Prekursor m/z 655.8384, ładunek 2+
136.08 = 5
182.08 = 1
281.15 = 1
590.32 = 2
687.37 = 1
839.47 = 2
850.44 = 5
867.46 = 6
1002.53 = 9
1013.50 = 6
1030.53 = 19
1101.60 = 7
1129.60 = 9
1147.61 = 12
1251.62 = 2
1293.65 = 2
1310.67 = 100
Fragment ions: 1310.67 [p+], 1030.53 [b7+], 1002.53 [a7+], 1129.60 [b8+], 1101.60 [a8+], 1013.50 [b7-NH3+], 867.46 [b6+], 136.08 [immonium Y], 850.44 [b6-NH3+], 839.47 [a6+], 590.32 [b4-NH3+], 281.15 [y2+], 182.08 [y1+], 687.37 [b5-NH3+]
Sequences that fit:
1. RRFFPYYVY | 90%
PTMs: none; Formula: C67H87N15O13; Calculated monoisotopic mass: 1309.6608 Da; Share of listed intensity explained: 92%; Species: Homo sapiens

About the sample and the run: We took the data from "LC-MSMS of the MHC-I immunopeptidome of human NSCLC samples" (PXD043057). Species sampled: Homo sapiens. Experimental condition: material: lung tumor tissue; clinical group: non-small cell lung carcinoma; extract: MHC class I immunoprecipitation (W6/32), eluted peptides. The peptides were analyzed without enzymatic digestion. Measured on orbitrap.